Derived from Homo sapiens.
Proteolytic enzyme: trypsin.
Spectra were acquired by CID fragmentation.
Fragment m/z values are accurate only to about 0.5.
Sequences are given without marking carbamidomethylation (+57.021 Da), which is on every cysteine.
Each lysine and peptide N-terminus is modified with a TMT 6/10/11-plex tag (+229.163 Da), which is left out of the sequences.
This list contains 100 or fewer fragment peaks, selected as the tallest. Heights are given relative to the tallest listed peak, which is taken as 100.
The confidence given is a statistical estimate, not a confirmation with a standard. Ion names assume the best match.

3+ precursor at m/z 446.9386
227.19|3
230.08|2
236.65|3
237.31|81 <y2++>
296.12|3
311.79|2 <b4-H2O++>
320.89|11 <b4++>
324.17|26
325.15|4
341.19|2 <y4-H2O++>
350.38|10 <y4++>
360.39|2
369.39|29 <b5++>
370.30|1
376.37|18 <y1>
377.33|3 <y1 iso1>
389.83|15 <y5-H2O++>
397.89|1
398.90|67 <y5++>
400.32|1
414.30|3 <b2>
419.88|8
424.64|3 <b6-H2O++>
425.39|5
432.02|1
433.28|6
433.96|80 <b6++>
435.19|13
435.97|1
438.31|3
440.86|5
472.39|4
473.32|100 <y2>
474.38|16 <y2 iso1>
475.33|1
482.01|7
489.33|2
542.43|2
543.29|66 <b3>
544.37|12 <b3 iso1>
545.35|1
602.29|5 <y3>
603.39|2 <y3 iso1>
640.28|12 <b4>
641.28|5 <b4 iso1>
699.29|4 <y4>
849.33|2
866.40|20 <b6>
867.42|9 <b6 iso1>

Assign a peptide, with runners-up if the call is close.
ALEPPEPK
Confidence: confident

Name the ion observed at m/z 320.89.
Assignment for m/z 320.89: b4++, i.e. the first 4 residues (ALEP), charge 2+.